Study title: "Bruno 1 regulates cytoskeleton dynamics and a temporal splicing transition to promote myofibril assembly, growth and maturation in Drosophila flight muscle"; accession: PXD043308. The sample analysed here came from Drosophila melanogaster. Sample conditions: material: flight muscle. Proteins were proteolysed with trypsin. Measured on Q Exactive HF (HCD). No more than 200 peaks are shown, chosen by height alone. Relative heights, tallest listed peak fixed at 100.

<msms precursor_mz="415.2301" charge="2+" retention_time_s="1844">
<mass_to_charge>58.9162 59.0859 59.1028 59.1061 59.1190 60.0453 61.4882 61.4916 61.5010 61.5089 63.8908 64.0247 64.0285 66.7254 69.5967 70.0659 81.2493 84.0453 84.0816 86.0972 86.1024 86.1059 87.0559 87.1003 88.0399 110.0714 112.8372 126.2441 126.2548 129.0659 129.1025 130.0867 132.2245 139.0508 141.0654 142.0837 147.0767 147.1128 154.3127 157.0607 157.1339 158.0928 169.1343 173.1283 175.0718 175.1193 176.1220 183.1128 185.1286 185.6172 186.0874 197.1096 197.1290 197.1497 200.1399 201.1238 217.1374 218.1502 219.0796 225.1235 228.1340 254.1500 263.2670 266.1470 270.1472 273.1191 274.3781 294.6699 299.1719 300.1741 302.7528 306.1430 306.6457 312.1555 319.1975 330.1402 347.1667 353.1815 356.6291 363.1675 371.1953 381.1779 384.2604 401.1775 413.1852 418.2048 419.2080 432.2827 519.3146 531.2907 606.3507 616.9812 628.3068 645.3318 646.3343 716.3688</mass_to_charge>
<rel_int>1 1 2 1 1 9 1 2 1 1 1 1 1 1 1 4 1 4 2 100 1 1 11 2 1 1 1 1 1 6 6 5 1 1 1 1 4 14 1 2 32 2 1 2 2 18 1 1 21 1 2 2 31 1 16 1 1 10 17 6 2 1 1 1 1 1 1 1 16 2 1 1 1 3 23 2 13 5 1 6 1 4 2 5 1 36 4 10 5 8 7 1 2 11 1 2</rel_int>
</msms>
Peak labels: 175.12 -> y1 +R; 347.17 -> y3 +GD; 418.20 -> y4 +A; 531.29 -> y5 +I; 266.15 -> y5++; 645.33 -> y6 +N; 716.37 -> y7 +A; 185.13 -> b2 +LA; 299.17 -> b3 +N; 158.09 -> y1-NH3; 273.12 -> y2-NH3; 330.14 -> y3-NH3; 401.18 -> y4-NH3; 628.31 -> y6-NH3; 157.13 -> a2; 129.07 -> internal AG; 186.09 -> internal AN; 200.14 -> internal NI-CO; 228.13 -> internal NI; 86.10 -> Imm-L/I; 87.06 -> Imm-N; 88.04 -> Imm-D; 176.12 -> y1 M+1; 300.17 -> b3 M+1; 419.21 -> y4 M+1; 646.33 -> y6 M+1
Sequence: LANIAGDR 99%
Elemental formula: C34H60N12O12 | Calculated monoisotopic mass: 828.4454 Da | Precursor mass error: +0.3 ppm | Share of listed intensity explained: 57% | Cleavages seen: 6 of 7 | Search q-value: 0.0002 | Protein match: Protein Obscurin (Obsc, A8DYP0) | Species: Drosophila melanogaster | Order taken from the database: G6-D7